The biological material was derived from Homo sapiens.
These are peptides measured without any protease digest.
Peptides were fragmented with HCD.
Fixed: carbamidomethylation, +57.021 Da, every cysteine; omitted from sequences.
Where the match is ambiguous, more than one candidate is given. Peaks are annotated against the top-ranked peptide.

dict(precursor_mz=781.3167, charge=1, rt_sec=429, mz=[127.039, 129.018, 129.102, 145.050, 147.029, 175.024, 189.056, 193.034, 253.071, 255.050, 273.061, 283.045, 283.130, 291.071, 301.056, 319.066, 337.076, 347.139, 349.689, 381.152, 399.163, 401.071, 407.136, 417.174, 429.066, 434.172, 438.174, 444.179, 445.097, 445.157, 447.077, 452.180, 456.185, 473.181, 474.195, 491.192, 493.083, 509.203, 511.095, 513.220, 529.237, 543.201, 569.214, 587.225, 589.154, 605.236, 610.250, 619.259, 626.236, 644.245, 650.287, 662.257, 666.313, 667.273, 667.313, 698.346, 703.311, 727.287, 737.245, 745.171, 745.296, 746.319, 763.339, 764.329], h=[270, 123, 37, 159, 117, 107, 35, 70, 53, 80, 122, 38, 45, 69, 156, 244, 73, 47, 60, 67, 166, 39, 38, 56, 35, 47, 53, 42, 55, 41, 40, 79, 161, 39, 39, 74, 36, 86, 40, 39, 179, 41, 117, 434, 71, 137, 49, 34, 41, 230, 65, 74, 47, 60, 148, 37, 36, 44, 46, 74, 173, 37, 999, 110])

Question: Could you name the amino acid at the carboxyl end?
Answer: T = threonine.

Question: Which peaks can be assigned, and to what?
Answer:
- b_8-H2O, 587.225
- b_9-H2O, 644.245
- b_6-H2O, 399.163
- b_7-H2O, 456.185
- b_8, 605.236
- y_6, 509.203
- y_5, 452.180
- y_6-H2O, 491.192
- b_9, 662.257
- y_8, 667.273
- b_6, 417.174
- y_7, 610.250
- y_4-H2O, 347.139
- y_5-H2O, 434.172
- b_7, 474.195

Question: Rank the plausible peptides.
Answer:
1. GGGTGSGMGT [high, 99%]